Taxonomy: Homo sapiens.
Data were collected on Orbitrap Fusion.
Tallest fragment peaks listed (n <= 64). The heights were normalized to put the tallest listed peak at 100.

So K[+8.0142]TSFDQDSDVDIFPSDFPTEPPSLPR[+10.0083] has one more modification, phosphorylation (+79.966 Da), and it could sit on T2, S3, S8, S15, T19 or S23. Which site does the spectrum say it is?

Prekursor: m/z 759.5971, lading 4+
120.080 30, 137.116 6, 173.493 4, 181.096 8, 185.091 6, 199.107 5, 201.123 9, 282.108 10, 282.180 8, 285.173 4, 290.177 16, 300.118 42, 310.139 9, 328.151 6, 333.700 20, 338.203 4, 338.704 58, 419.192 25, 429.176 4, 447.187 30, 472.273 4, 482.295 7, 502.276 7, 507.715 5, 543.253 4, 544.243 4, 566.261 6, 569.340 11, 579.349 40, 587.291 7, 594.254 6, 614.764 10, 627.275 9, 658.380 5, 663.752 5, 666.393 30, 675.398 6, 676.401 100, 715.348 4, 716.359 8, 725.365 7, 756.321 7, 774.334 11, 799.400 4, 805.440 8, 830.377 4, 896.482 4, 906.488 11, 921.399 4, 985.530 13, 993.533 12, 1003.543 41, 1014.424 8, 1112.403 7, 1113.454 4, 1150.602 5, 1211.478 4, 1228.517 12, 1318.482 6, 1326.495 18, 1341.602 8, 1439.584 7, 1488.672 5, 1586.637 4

The modification is placed on S8, which gives K[+8.0142]TSFDQDS[+79.9663]DVDIFPSDFPTEPPSLPR[+10.0083]. The evidence from b5 at 587.291, b6 at 715.348 and b7 at 830.377 fits S8 and not S3. Putting the modification on S8 matches b5 at 587.291, b6 at 715.348 and b7 at 830.377; putting it on T2 does not. A fit to y13^2 at 725.365, b11 at 1326.495 and b12 at 1439.584 is obtained with S8 and not with S15.

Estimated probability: 99%
Annotated peaks:
120.080,F immonium
181.096,PT-H2O internal
185.091,PS internal
199.107,PT internal
201.123,SL internal
282.108,PSD-H2O internal
282.180,y2
290.177,y5^2
300.118,PSD internal
310.139,PTE-H2O internal
328.151,PTE internal
338.704,y6^2
447.187,FPSD internal
482.295,y4
502.276,y9^2
507.715,b9-H3PO4^2
544.243,PSDFP internal
579.349,y5
587.291,b5
614.764,b11-H3PO4^2
663.752,b11^2
676.401,y6
715.348,b6
716.359,y13-H2O^2
725.365,y13^2
805.440,y7
830.377,b7
906.488,y8
985.530,y9-H2O
1003.543,y9
1014.424,b9-H3PO4
1112.403,b9
1150.602,y10
1211.478,b10
1228.517,b11-H3PO4
1326.495,b11
1341.602,b12-H3PO4
1439.584,b12
1488.672,b13-H3PO4
1586.637,b13